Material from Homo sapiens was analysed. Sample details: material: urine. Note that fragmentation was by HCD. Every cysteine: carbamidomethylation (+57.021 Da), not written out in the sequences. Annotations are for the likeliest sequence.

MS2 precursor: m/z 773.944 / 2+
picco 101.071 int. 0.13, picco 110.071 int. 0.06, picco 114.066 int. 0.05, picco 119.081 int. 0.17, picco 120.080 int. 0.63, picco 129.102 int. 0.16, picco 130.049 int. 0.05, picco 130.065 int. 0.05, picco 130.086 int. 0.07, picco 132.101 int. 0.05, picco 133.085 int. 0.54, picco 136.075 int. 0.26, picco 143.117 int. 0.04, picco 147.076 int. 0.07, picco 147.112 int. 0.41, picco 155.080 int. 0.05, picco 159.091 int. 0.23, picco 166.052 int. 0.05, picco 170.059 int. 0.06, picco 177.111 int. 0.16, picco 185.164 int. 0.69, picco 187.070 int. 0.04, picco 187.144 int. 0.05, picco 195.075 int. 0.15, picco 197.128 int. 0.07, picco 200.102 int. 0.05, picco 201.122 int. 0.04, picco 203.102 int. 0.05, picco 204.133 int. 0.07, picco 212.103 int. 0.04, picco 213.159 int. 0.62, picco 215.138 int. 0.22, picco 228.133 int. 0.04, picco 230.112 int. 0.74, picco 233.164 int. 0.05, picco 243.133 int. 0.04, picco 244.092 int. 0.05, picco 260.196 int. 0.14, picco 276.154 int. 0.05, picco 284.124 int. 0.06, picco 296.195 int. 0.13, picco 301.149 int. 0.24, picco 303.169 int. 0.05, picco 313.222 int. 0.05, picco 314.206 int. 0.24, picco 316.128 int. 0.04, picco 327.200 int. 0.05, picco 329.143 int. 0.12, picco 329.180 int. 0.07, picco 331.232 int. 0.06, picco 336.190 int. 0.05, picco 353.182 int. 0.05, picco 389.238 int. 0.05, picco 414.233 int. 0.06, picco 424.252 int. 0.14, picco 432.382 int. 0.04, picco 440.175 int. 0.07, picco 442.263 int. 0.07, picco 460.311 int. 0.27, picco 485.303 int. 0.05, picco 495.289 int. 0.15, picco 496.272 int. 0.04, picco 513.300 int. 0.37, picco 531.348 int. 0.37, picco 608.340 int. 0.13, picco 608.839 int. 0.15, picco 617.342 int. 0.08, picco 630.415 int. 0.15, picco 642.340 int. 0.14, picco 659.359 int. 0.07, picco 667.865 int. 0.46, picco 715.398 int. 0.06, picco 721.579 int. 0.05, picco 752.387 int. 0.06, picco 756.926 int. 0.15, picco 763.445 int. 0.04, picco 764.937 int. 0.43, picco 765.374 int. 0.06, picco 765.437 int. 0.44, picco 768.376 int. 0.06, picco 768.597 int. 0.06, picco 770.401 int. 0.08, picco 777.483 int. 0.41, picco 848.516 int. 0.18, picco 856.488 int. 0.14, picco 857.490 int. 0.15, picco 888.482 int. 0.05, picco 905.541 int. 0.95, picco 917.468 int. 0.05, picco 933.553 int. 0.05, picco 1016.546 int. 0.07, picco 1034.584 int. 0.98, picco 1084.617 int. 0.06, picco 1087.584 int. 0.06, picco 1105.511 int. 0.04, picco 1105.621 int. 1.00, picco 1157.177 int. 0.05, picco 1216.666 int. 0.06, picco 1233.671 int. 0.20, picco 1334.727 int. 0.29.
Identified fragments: 101.071 (imm Q) | 120.080 (imm F) | 129.102 (y1-H2O+) | 130.086 (y1-NH3+) | 147.112 (y1+) | 185.164 (a2+) | 187.070 (int(EG)) | 187.144 (int(LT-CO)) | 197.128 (int(LT-H2O)) | 200.102 (int(QA)) | 201.122 (int(SL)) | 212.103 (int(TQ-H2O)) | 213.159 (b2+) | 215.138 (int(LT)) | 230.112 (int(TQ)) | 260.196 (y2+) | 296.195 (b3-H2O+) | 301.149 (int(TQA)) | 314.206 (b3+) | 329.143 (int(QAE)) | 414.233 (int(LTQA)) | 424.252 (b4-H2O+) | 442.263 (b4+) | 460.311 (y4+) | 485.303 (a5+) | 495.289 (b5-H2O+) | 496.272 (b5-NH3+) | 513.300 (b5+) | 531.348 (y5+) | 608.340 (y12-H2O++) | 608.839 (y12-H2O++ M+1) | 617.342 (y12++) | 630.415 (y6+) | 642.340 (b6+) | 659.359 (y13-NH3++) | 667.865 (y13++) | 715.398 (y14-H2O++) | 752.387 (b8-H2O+) | 764.937 (precursor-H2O++) | 765.437 (precursor-H2O++ M+1) | 770.401 (b8+) | 777.483 (y7+) | 848.516 (y8+) | 905.541 (y9+) | 917.468 (b9+) | 1034.584 (y10+) | 1105.621 (y11+) | 1233.671 (y12+) | 1334.727 (y13+)
Best hit: VLTQAEGAFVASLIK (99%)
Modifications: none
Calculated monoisotopic mass: 1545.8766 Da
Neutral mass: 1545.873 Da
Stretches of unproven order: V1-L2, S12-L13